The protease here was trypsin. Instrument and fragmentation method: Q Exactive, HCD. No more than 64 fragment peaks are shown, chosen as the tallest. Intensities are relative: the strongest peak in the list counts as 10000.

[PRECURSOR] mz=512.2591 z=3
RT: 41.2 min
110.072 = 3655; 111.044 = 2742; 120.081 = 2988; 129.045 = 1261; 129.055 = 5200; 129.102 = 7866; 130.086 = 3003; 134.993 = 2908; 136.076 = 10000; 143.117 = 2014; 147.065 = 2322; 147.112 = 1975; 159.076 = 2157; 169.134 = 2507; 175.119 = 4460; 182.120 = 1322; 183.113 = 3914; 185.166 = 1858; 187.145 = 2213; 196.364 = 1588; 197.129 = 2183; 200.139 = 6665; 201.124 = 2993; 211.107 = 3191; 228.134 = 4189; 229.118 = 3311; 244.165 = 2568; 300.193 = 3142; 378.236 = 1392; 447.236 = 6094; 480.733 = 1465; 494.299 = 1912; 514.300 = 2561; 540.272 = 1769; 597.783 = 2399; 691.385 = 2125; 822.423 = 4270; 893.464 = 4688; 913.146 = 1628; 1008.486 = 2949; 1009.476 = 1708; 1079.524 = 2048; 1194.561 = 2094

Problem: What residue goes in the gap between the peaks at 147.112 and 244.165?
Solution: Gap of 97.053 observed, consistent with residue mass 97.053 for proline (P).

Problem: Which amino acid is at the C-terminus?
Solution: Lysine (K).

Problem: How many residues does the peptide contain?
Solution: 13 residues in total.

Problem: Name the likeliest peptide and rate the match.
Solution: INIDAN(deam)AMYRQPK
Confidence: very high, 99%

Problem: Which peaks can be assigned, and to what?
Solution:
136.08	immonium Y
129.10	y1-18
200.14	a2
447.24	y7^2
893.46	y7
822.42	y6
228.13	b2
229.12	internal-ID
211.11	b2-17
130.09	y1-17
201.12	internal-ID-28
1008.49	y8
244.17	y2
597.78	y10^2
691.39	y5
1194.56	y10
1079.52	y9
147.11	y1
540.27	y9^2